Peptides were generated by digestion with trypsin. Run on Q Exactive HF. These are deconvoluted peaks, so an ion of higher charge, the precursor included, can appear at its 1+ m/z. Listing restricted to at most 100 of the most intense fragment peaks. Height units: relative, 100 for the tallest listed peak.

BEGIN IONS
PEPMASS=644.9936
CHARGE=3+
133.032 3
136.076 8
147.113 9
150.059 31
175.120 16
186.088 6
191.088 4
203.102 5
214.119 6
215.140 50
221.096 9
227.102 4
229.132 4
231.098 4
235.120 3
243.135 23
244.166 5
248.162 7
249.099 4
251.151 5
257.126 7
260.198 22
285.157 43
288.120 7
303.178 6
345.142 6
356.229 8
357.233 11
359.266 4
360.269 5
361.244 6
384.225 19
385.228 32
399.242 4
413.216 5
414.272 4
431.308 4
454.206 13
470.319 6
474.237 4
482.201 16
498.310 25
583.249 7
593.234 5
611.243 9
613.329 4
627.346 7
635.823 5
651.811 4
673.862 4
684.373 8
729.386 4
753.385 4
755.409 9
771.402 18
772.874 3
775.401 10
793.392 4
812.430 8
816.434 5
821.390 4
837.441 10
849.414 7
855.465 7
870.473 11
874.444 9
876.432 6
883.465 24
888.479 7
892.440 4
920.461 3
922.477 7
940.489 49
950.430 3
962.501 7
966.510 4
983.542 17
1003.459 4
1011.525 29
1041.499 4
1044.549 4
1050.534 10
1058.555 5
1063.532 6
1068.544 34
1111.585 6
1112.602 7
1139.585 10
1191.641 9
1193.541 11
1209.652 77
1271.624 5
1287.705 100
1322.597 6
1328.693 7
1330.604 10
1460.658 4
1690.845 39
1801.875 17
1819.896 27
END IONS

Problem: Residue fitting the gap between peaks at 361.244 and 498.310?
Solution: Observed 137.066, residue mass 137.059, matched to histidine (H).

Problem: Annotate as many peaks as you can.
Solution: 147.11 [y_1]; 215.14 [a_2]; 243.14 [b_2]; 248.16 [y_2]; 345.14 [internal SEQ]; 361.24 [y_3]; 482.20 [internal SEQH]; 498.31 [y_4]; 613.33 [y_5]; 673.86 [y_12^2]; 684.37 [y_6]; 729.39 [y_13-NH3^2]; 753.39 [y_7-H2O]; 771.40 [y_7]; 793.39 [a_7]; 821.39 [b_7]; 870.47 [y_8]; 950.43 [b_8]; 1112.60 [y_10]; 1191.64 [y_11-H2O]; 1209.65 [y_11]; 1328.69 [y_12-H2O]; 1690.85 [y_15]; 1801.88 [y_16-H2O]; 1819.90 [y_16]

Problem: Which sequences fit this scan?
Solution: IESEQHPEIVSADHLTK
Estimated probability: 99%
Also possible: nothing close

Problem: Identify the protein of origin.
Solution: Beta-hexosaminidase (exo I1, A0ABY3YZZ6), residues 238 to 254.

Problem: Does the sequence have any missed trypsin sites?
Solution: None were missed.